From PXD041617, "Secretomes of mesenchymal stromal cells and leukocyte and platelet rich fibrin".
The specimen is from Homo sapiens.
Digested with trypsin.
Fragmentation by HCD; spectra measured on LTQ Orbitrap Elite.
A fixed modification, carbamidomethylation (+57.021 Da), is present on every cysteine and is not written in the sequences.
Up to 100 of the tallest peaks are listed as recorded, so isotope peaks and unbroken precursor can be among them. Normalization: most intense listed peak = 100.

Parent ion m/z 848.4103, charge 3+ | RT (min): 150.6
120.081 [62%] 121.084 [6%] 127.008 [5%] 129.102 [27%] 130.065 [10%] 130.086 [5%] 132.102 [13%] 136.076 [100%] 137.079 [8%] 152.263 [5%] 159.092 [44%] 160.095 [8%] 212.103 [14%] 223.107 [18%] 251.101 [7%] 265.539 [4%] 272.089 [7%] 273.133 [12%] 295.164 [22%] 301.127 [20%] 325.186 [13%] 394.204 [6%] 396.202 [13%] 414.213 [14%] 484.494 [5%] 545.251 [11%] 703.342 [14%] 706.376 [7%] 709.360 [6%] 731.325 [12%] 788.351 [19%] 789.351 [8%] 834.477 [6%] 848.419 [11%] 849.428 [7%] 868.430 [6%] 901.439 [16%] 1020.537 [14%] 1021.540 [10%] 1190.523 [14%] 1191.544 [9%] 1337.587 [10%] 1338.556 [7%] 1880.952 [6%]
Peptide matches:
#1 HYLMWGLSSDFWGEKPNLSYI (confident, 99%)
Elemental formula: C121H167N27O32S
Calculated mass: 2542.1991 Da
Error: +3.9 ppm
Intensity explained: 80%
Bonds covered: 13 of 20
Organism: Homo sapiens
Precursor neutral mass: 2542.209 Da
Cleavage: one end was not made by the enzyme
Ions assigned:
120.081,imm(F)
121.084,imm(F) isotope
132.102,y1
136.076,imm(Y)
137.079,imm(Y) isotope
159.092,imm(W)
160.095,imm(W) isotope
212.103,PN internal
223.107,SY-CO internal
251.101,SY internal
273.133,b4^2+
295.164,y2
301.127,b2
325.186,PNL internal
396.202,b3-H2O
414.213,b3
545.251,b4
703.342,a5
706.376,y6
731.325,b5
788.351,b6
789.351,b6 isotope
834.477,y7
901.439,b7
1020.537,y9
1021.540,y9 isotope
1190.523,b10
1337.587,b11